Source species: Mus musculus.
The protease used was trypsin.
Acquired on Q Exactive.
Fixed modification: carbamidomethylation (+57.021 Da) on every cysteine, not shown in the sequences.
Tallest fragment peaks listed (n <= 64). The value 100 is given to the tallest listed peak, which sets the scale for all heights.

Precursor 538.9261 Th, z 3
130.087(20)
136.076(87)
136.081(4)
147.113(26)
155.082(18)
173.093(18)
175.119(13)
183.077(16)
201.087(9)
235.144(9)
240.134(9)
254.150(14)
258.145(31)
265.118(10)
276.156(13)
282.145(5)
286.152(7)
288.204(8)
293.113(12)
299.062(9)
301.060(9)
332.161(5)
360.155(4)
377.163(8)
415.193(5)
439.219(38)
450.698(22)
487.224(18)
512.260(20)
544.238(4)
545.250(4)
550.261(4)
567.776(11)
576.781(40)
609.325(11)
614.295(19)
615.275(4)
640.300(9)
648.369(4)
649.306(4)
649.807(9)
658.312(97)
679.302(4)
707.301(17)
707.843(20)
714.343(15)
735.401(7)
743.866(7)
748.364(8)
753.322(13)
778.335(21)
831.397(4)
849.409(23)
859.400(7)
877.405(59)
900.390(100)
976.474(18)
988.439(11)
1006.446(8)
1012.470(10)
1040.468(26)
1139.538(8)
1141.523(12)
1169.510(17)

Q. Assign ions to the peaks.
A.
147.113  y1+
276.156  y2+
439.219  y3+
609.325  y5+
512.260  y8++
576.781  y9++
658.312  y10++
707.843  y11++
201.087  b2+
748.364  b6+
877.405  b7+
1006.446  b8+
130.087  y1-NH3+
258.145  y2-H2O+
567.776  y9-H2O++
649.306  y10-H2O++
183.077  b2-H2O+
282.145  b3-H2O+
859.400  b7-H2O+
988.439  b8-H2O+
173.093  a2+
849.409  a7+
265.118  internal YE-CO
286.152  internal ER
293.113  internal YE
415.193  internal ERE
544.238  internal EREE
136.076  imm(Y)

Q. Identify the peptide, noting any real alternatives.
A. EAVYEREEAVYEK - confident, 99%

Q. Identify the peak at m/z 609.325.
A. Identity of m/z 609.325: y5+ - the last 5 residues (AVYEK), charge 1+.

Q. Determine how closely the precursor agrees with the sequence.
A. With a calculated m/z of 538.9264, the error comes to -0.5 ppm.

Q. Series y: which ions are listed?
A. y1, y2, y3, y5, y8, y9, y10 and y11.

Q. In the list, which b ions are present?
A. b2, b6, b7 and b8.